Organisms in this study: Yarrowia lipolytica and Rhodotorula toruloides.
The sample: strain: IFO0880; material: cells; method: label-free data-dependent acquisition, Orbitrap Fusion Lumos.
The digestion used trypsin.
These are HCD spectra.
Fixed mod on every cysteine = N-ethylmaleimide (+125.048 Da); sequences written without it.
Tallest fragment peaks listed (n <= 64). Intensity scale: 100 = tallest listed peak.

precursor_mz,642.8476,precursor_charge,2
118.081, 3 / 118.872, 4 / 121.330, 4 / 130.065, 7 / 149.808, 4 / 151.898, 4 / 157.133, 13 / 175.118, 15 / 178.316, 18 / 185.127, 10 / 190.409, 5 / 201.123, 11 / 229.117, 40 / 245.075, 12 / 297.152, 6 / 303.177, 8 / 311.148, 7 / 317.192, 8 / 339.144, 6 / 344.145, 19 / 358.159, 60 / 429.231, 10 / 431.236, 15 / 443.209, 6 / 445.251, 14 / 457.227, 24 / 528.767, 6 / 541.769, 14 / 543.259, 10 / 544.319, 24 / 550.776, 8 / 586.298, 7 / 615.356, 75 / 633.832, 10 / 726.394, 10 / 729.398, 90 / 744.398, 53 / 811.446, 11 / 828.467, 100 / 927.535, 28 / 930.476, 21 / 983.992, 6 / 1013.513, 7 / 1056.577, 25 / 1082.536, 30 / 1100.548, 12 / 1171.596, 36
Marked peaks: 175.118 [y1 +R], 303.177 [y2 +Q], 431.236 [y3 +Q], 544.319 [y4 +L], 615.356 [y5 +A], 729.398 [y6 +N], 828.467 [y7 +V], 927.535 [y8 +V], 1056.577 [y9 +E], 1171.596 [y10 +D], 229.117 [b2 +ID], 358.159 [b3 +E], 457.227 [b4 +V], 811.446 [y7-NH3], 201.123 [a2], 429.231 [a4], 157.133 [int AL-CO], 185.127 [int AL], 245.075 [int DE], 344.145 [int DEV], 443.209 [int DEVV]
Best match: IDEVVNALQQR
Assignment confidence: very high
Molecular formula: C54H93N17O19; Error: -2.1 ppm; Intensity explained: 69%; Observed mass: 1283.681 Da